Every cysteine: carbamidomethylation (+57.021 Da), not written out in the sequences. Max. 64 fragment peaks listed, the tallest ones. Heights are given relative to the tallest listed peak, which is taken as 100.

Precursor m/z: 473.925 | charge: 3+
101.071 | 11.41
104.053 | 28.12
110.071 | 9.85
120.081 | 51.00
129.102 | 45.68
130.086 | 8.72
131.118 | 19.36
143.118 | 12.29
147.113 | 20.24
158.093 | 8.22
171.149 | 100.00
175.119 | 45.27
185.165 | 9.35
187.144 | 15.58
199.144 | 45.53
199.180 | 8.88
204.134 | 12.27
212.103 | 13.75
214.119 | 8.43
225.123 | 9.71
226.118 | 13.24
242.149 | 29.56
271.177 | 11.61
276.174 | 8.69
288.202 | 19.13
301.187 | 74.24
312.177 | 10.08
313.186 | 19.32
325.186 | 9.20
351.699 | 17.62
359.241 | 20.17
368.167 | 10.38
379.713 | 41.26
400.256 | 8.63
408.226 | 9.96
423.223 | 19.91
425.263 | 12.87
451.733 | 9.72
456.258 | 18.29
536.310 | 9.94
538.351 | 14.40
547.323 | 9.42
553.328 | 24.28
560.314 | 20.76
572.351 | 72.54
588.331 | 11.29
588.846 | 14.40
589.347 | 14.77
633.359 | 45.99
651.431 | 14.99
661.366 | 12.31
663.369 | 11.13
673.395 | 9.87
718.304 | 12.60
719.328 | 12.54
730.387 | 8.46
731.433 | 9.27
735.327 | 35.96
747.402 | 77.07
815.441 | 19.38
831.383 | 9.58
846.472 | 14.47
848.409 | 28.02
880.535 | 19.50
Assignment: FKSEENLVNALR, probability 98%
Calculated monoisotopic mass: 1418.7518 Da; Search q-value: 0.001; Organism: Nezara viridula; Neutral mass: 1418.753 Da; Order not shown by the fragments: F1-K2, S3-N6, V8-N9
Peaks accounted for: imm F = 120.08, y1-17 = 158.09, y1 = 175.12, y2-17 = 271.18, b2 = 276.17, y2 = 288.20, y3 = 359.24, b6^2+ = 368.17, y4-17 = 456.26, y5 = 572.35, b6-17 = 718.30, b6 = 735.33, b7-17 = 831.38, b7 = 848.41
Apparently also in the isolation window: VVNPLFEK, charge 2, m/z 473.27; its peaks: y1 = 147.11, b2 = 199.14, b3 = 313.19, y3 = 423.22, y4 = 536.31, y5 = 633.36, y6 = 747.40, y7 = 846.47

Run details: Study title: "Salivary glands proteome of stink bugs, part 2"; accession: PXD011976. Derived from Nezara viridula. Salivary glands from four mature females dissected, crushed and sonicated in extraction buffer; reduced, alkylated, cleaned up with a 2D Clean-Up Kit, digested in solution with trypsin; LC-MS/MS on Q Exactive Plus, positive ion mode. Proteins were subjected to digestion with trypsin. Note that the instrument was Q Exactive Plus.